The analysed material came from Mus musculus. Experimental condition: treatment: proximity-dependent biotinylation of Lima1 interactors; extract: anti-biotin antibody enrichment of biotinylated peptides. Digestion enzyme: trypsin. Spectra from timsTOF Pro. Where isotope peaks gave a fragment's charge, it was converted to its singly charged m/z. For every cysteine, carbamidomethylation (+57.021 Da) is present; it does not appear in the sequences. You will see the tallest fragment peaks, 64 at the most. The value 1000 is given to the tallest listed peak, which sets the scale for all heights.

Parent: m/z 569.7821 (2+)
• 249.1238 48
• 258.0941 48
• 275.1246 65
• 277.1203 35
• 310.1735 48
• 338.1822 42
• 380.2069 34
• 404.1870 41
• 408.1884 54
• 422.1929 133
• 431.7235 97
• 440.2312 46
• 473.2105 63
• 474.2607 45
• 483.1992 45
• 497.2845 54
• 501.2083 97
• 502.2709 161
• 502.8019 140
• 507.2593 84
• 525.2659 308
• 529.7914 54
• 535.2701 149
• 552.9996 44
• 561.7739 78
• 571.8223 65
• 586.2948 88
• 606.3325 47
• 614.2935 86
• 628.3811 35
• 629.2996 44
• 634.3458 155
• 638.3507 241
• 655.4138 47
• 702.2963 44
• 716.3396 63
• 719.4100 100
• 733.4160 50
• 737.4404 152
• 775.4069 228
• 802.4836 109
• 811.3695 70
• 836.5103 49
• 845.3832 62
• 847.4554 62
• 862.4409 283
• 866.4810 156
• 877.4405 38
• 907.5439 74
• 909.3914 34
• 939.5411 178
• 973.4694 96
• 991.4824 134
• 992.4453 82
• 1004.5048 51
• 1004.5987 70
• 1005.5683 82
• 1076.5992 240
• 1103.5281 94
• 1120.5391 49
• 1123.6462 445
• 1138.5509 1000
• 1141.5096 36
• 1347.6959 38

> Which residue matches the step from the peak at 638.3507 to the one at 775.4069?
That is a gap of 137.0562, so it matches histidine (H) (residue mass 137.0589).

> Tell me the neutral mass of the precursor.
1137.550 Da = 2 × (m/z − 1.00728).

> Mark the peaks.
a2 = 249.1238 | b2 = 277.1203 | y2 = 310.1735 | int SHI = 338.1822 | y7²⁺ = 431.7235 | a4 = 473.2105 | b4-H2O = 483.1992 | b4 = 501.2083 | y4-H2O = 507.2593 | y4 = 525.2659 | a5 = 586.2948 | b5 = 614.2935 | y5 = 638.3507 | y6 = 775.4069 | b7-H2O = 811.3695 | y7 = 862.4409 | y8-H2O = 973.4694 | y8 = 991.4824 | b8 = 992.4453 | parent = 1138.5509

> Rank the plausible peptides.
FESHITNYK
Conf.: very strong

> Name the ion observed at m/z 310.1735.
At m/z 310.1735 the ion is y2, which denotes the last 2 residues (YK), charge 1+.

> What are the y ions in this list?
y2, y4, y5, y6, y7 and y8.